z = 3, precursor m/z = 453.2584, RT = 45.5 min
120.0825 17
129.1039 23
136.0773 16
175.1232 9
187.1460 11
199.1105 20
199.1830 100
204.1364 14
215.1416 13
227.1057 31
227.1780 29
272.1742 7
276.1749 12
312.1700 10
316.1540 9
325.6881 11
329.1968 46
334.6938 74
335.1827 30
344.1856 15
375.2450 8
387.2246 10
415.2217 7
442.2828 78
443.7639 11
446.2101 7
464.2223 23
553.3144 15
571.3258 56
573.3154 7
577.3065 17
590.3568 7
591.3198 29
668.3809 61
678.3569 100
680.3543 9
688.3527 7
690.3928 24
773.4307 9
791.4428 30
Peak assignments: y1 +R 175.1232 | y2 +P 272.1742 | y3 +G 329.1968 | y4 +I 442.2828 | y5 +E 571.3258 | y6 +P 668.3809 | y6++ 334.6938 | b2 +FK 276.1749 | b3 +V 375.2450 | b5 +TD 591.3198 | b6 +V 690.3928 | y3-NH3 312.1700 | y5-H2O 553.3144 | y6-H2O++ 325.6881 | b5-H2O 573.3154 | int PE-CO 199.1105 | int PE 227.1057 | int VTD 316.1540 | int VTDV 415.2217 | F immonium 120.0825
Possible peptides:
- FKVTDVPEIGPR (confidence 99%)
Elemental formula: C62H100N16O18; Calculated monoisotopic mass: 1356.7402 Da; Precursor error: +9.7 ppm; Matched intensity: 52%; Bonds covered: 9 of 11; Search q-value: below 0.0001; Residues the ladder does not order: F1-K2, T4-D5
Looks chimeric with: ILTIEMGK (2+, m/z 452.77): y2 204.1364 | b2 227.1780 | y4 464.2223 | y5 577.3065 | y6 678.3569 | y7 791.4428

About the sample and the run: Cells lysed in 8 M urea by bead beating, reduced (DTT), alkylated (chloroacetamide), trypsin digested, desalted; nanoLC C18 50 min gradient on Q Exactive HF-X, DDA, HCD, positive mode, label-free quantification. Experimental condition: material: bacterial cells; medium: meat simulation medium; time: exponential growth phase. Proteolytic enzyme: trypsin. Acquisition details: instrument Q Exactive HF-X, fragmentation HCD.